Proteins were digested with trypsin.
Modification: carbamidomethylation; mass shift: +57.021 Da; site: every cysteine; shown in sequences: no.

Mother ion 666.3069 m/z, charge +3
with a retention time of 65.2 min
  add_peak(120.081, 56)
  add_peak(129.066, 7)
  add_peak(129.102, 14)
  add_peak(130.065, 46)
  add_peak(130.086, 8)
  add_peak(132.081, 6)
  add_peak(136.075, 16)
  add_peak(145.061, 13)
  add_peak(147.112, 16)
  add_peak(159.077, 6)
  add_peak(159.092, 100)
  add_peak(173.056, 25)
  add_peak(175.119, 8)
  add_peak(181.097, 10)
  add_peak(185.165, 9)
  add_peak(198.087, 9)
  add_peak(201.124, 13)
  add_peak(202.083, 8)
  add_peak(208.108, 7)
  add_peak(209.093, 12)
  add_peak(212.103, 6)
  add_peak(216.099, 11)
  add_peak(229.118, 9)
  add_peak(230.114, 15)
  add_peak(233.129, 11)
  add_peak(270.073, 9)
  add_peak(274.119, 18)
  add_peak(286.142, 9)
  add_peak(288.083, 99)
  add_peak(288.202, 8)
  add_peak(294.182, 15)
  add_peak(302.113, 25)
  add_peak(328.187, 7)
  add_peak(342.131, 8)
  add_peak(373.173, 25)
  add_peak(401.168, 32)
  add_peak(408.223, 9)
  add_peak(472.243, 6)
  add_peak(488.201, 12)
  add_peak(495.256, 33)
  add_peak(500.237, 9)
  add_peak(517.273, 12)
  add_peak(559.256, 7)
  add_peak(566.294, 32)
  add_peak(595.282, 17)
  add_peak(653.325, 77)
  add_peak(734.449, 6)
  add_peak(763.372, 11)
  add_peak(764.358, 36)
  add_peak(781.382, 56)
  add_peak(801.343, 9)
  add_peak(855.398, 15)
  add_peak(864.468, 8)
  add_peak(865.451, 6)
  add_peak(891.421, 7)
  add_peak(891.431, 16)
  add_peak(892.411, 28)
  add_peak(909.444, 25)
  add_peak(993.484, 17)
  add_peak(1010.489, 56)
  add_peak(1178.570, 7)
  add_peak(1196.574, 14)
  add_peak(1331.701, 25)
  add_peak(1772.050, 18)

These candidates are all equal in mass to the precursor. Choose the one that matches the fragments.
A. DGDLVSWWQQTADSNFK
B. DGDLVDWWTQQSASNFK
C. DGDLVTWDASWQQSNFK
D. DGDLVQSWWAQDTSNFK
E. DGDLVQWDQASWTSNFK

Option B. Matched b and y ions by option: 8 for A, 15 for B, 8 for C, 8 for D and 8 for E.

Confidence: very strong
Ions assigned: 120.08 [imm. F], 129.10 [y1-H2O], 130.09 [y1-NH3], 145.06 [a2], 147.11 [y1], 159.08 [internal SA], 159.09 [imm. W], 173.06 [b2], 198.09 [internal QS-H2O], 201.12 [internal DL-CO], 202.08 [internal SN], 212.10 [internal TQ-H2O], 216.10 [internal QS], 229.12 [internal DL], 230.11 [internal TQ], 270.07 [b3-H2O], 274.12 [internal DW-CO], 286.14 [internal GDL], 288.08 [b3], 294.18 [y2], 302.11 [internal DW], 328.19 [internal DLV], 373.17 [a4], 401.17 [b4], 408.22 [y3], 472.24 [a5], 495.26 [y4], 500.24 [b5], 566.29 [y5], 653.33 [y6], 763.37 [y7-H2O], 764.36 [y7-NH3], 781.38 [y7], 801.34 [b7], 891.43 [y8-H2O], 892.41 [y8-NH3], 909.44 [y8], 1010.49 [y9], 1178.57 [y10-H2O], 1196.57 [y10]